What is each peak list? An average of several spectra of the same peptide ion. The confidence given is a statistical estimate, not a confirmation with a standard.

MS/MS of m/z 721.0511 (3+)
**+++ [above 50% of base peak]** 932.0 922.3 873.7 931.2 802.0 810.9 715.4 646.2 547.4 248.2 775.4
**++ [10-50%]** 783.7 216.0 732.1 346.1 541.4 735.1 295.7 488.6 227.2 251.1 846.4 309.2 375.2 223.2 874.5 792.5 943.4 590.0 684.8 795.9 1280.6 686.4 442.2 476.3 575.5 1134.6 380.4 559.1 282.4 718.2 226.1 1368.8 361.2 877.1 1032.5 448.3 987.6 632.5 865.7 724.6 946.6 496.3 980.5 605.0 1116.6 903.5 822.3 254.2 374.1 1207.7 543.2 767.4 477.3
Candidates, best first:
- LLSQVPGVSFTEQEVADLTK: 99%
Modified residues: none; Bonds covered: 11 of 19; Protein match: Malate dehydrogenase (mdh, P61889); Residues: 185-204; Protein's organism: Escherichia coli; Order not fixed by the main ion series: S3-Q4, P6-S9, F10-T11, E14-V15, T19-K20
Fragment ions: 227.2 is b2+; 248.2 is y2+; 361.2 is y3+; 442.2 is b4+; 476.3 is y4+; 541.4 is b5+; 547.4 is y5+; 715.4 is precursor-H2O+++; 775.4 is y7+; 810.9 is y15++; 903.5 is y8+; 1032.5 is y9+; 1280.6 is y11+; 1368.8 is b13-H2O+

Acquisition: Source species: Escherichia coli. How were the ions fragmented? By HCD. Fragments were measured at unit resolution, so match them within 0.5 m/z.